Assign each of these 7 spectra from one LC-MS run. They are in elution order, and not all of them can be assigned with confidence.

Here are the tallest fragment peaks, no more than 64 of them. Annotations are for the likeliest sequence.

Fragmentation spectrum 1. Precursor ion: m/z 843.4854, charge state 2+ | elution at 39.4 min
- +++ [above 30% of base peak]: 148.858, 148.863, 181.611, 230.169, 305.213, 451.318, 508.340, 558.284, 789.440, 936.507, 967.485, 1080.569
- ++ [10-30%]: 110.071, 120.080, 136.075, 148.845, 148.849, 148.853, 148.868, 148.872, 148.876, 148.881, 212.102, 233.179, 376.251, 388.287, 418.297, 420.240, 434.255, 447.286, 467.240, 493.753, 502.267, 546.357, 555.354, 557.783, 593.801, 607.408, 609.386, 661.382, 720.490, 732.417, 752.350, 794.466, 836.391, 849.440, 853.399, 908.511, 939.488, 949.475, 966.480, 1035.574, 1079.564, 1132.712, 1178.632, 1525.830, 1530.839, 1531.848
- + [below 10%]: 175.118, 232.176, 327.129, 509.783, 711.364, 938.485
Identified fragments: 305.213 -> whole tag, 420.240 -> b1+, 451.318 -> y1+, 508.340 -> y2+, 607.408 -> y3+, 720.490 -> y4+, 752.350 -> b3+, 853.399 -> b4+, 938.485 -> a5+, 939.488 -> a5+ isotope, 966.480 -> b5+, 1079.564 -> b6+, 1178.632 -> b7+
Likeliest peptide: (tmtpro)-DW(diox)NTLIVGK(tmtpro)
Certainty: 0.90
Competing matches: none
Matched intensity: 22% | Source protein: Protein arginine N-methyltransferase 5 (PRMT5, O14744) | Residues: 77-85 | Order not fixed by the main ion series: W2-N3

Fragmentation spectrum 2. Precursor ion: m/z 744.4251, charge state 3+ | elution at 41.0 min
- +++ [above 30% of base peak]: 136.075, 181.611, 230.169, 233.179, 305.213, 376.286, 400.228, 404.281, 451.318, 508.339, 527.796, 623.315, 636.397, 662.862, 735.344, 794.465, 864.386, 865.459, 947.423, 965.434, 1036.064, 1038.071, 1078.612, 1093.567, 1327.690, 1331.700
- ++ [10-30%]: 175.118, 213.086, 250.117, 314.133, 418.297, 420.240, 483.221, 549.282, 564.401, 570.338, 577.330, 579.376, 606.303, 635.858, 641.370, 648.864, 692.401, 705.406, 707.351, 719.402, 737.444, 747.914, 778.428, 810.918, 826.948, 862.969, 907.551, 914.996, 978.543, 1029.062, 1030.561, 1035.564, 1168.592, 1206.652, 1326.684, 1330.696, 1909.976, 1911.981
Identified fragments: 305.213 -> whole tag, 376.286 -> a1+, 404.281 -> b1+, 451.318 -> y1+, 577.330 -> y8-H2O++, 579.376 -> y2+, 737.444 -> y4+, 747.914 -> b12++, 826.948 -> b14++, 1326.684 -> y10-NH3+
Likeliest peptide: (tmtpro)-VSVAARDGSFTVSAQK(tmtpro)
Certainty: 0.20
Competing matches: (tmtpro)-VTELEQQVAQAK(tmtpro)TR + a sodium ion in place of a proton (+21.982 Da) (site open) [0.05]; something else [0.75]
Another sequence also explains some of the peaks.

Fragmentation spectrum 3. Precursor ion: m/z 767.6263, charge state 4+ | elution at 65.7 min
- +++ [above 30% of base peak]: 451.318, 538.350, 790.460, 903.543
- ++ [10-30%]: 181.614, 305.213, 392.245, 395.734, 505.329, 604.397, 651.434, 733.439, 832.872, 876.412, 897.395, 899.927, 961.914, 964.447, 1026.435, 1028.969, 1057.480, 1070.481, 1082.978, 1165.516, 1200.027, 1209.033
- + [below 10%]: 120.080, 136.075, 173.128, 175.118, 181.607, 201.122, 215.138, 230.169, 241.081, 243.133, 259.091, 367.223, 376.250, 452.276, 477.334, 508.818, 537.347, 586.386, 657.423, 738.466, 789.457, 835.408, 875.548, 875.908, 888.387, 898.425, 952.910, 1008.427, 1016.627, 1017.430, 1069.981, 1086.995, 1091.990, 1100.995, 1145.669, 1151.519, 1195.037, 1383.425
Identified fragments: 173.128 -> int SI-CO, 201.122 -> int SI, 215.138 -> int IE-CO, 241.081 -> int EE-H2O, 243.133 -> int IE, 259.091 -> int EE, 305.213 -> whole tag, 392.245 -> b1+, 451.318 -> y1+, 477.334 -> a2+, 505.329 -> b2+, 538.350 -> y2+, 586.386 -> b3-H2O+, 604.397 -> b3+, 651.434 -> y3+, 733.439 -> b4+, 738.466 -> y4+, 790.460 -> b5+, 875.548 -> a6+, 888.387 -> y13-H2O++, 897.395 -> y13++, 903.543 -> b6+, 952.910 -> y14-H2O++, 961.914 -> y14++, 1016.627 -> b7+, 1017.430 -> y15-H2O++, 1026.435 -> y15++, 1082.978 -> y16++, 1145.669 -> b8+
Likeliest peptide: (tmtpro)-SIVEGIIEEEEEDEEGSESISK(tmtpro) plus a sodium ion in place of a proton (+21.982 Da), site not determined
Certainty: 0.90
Competing matches: none
Source protein: Protein phosphatase methylesterase 1 (PPME1, Q9Y570) | Residues: 249-270

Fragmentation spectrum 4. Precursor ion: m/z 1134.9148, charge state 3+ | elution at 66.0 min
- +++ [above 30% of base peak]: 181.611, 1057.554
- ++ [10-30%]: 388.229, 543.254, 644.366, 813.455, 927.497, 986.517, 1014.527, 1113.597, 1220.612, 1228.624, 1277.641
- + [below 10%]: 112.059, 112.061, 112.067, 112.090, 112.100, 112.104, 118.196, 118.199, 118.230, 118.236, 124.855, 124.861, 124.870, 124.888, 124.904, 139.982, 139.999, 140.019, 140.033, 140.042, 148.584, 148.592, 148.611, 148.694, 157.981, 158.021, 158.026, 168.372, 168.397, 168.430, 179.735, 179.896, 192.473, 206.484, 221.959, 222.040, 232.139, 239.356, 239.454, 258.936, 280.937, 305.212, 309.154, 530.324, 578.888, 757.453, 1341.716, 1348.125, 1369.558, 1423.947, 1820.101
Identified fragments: 232.139 -> y2+, 305.212 -> whole tag, 388.229 -> y4+, 530.324 -> b2+, 543.254 -> int PPSNF, 644.366 -> b3+, 757.453 -> b4+, 813.455 -> y8+, 927.497 -> y9+, 986.517 -> b6+, 1014.527 -> y10+, 1057.554 -> b7+, 1113.597 -> y11+, 1220.612 -> b8+, 1228.624 -> y12+, 1277.641 -> b9+, 1341.716 -> y13+
Likeliest peptide: (tmtpro)-PQNLNDAYGPPSNFLEIDVSNPQTVGVGR
Certainty: 0.99
Competing matches: none
Matched intensity: 37% | Source protein: Sorting nexin-3 (SNX3, O60493) | Residues: 15-43 | Order not fixed by the main ion series: P1-Q2, N5-D6, P10-E16, P22-V25, G26-V27, G28-R29

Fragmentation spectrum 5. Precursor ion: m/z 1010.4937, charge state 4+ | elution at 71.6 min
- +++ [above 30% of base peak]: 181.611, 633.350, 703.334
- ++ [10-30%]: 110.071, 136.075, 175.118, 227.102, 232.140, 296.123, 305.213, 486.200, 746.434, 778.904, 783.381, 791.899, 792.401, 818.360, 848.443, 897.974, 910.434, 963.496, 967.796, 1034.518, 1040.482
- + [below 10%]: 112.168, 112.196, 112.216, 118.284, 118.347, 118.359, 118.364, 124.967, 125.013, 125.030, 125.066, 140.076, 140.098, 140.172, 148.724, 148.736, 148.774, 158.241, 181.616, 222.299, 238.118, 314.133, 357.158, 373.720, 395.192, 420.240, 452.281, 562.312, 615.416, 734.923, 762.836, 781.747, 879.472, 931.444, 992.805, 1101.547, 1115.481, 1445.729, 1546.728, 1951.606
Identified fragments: 110.071 -> H immonium, 136.075 -> Y immonium, 175.118 -> y1+, 227.102 -> int PE, 232.140 -> y2+, 296.123 -> int SPE-H2O, 305.213 -> whole tag, 314.133 -> int SPE, 420.240 -> b1+, 562.312 -> b3+, 633.350 -> b4+, 703.334 -> y7+, 746.434 -> b5+, 783.381 -> b13-NH3++, 791.899 -> b13++, 792.401 -> b13++ isotope, 818.360 -> y8+, 848.443 -> b14++, 897.974 -> b15++, 931.444 -> y9+, 963.496 -> b16++, 1034.518 -> b7+, 1101.547 -> y11+, 1445.729 -> b12+
Likeliest peptide: (tmtpro)-DAAAIC(cam)QPSAGVHIVMPGYYSPESMGLLDPATSDGR isolated at M+1
Certainty: 0.90
Competing matches: none
Matched intensity: 50% | Source protein: Glycerol-3-phosphate dehydrogenase, mitochondrial (GPD2, P43304) | Residues: 304-339 | Order not fixed by the main ion series: C6-Q7, P8-V12, P17-M25, G26-L27, P30-D34

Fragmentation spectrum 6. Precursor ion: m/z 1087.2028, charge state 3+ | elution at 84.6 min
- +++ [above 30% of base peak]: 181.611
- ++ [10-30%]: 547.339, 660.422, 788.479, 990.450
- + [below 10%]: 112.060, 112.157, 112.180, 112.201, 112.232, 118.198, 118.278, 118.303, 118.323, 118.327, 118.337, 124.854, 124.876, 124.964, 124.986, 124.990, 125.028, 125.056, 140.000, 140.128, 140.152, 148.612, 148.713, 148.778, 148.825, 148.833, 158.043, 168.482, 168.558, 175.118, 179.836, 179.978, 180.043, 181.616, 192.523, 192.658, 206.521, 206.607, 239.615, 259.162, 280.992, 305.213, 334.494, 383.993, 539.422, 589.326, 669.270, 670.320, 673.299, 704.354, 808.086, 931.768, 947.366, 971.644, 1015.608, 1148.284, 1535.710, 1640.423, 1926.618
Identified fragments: 175.118 -> y1+, 305.213 -> whole tag, 547.339 -> b2+, 589.326 -> y5+, 660.422 -> b3+, 704.354 -> y6+, 788.479 -> b4+, 1015.608 -> b6+, 1535.710 -> y13+
Likeliest peptide: (tmtpro)-ELLQVQQSLGYC(cam)PQC(cam)DALFDELTAR isolated at M+1
Certainty: 0.75
Competing matches: (tmtpro)-ELLQVQQ(deam)SLGYC(cam)PQC(cam)DALFDELTAR [0.10]
Deamidation and a 13C precursor both add about 1 Da.
Source protein: ATP-binding cassette sub-family A member 2 (ABCA2, Q9BZC7) | Residues: 2121-2145

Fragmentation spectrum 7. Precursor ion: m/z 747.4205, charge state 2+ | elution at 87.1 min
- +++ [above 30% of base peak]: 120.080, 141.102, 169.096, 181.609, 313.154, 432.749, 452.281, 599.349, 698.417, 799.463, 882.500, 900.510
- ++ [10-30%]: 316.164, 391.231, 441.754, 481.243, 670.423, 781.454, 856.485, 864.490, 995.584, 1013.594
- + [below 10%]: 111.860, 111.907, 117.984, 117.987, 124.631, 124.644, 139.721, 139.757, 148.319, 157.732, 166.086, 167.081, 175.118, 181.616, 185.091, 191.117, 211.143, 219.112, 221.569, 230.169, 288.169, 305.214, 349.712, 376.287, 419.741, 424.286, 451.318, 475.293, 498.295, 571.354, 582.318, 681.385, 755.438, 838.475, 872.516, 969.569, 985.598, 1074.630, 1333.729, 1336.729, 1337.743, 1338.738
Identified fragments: 120.080 -> F immonium, 141.102 -> int PA-CO, 166.086 -> y1+, 169.096 -> int PA, 191.117 -> int AF-CO, 211.143 -> int LP, 219.112 -> int AF, 305.214 -> whole tag, 313.154 -> y2+, 316.164 -> int PAF, 424.286 -> a1+, 452.281 -> b1+, 481.243 -> y4+, 571.354 -> a2+, 599.349 -> b2+, 670.423 -> a3+, 698.417 -> b3+, 781.454 -> b4-H2O+, 799.463 -> b4+, 872.516 -> a5+, 882.500 -> b5-H2O+, 900.510 -> b5+, 985.598 -> a6+, 995.584 -> b6-H2O+, 1013.594 -> b6+
Likeliest peptide: (tmtpro)-FFVTTLPAFF
Certainty: 0.99
Competing matches: none
Matched intensity: 74% | Source protein: Thioredoxin-related transmembrane protein 4 (TMX4, Q9H1E5) | Residues: 103-112 | Termini: one end was not made by the enzyme | Order not fixed by the main ion series: P7-A8

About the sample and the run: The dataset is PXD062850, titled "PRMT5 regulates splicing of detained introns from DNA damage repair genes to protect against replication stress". Derived from Homo sapiens. Recorded for this sample: material: Merkel cell carcinoma cells. The proteins had been digested by trypsin. Fragmentation: HCD; instrument: Orbitrap Eclipse.